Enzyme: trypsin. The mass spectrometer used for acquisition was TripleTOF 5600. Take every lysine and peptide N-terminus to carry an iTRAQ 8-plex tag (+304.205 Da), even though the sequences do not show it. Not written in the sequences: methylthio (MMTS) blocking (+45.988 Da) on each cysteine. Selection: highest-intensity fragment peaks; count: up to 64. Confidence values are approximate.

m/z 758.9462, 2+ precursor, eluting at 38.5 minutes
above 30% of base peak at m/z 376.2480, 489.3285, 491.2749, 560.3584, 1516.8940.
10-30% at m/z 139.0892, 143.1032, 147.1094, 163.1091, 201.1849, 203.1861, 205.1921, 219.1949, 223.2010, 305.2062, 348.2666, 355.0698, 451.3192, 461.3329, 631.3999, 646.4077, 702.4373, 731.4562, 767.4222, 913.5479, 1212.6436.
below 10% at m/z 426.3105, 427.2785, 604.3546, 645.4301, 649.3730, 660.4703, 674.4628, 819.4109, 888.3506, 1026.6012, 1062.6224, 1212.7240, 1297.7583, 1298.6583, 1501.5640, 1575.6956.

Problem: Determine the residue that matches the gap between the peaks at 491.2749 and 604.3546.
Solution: The difference is 113.0797, which corresponds to leucine or isoleucine (L/I), residue mass 113.0841.

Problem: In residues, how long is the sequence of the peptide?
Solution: Peptide length = 8 residues.

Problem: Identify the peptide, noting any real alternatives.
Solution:
1. ADLYLEGK - 0.95

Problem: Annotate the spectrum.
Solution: 376.2480 is b1 | 451.3192 is y1 | 491.2749 is b2 | 604.3546 is b3 | 767.4222 is b4 | 1026.6012 is y6

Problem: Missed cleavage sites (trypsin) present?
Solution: Zero missed sites.

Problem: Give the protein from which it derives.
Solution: Isoleucine--tRNA ligase, mitochondrial (IARS2, Q9NSE4), residues 618 to 625.

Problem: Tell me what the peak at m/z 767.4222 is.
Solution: m/z 767.4222, ion b4, the first 4 residues (ADLY), charge 1+.

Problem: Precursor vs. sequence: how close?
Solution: A theoretical m/z of 758.9452 puts the error at +1.3 ppm.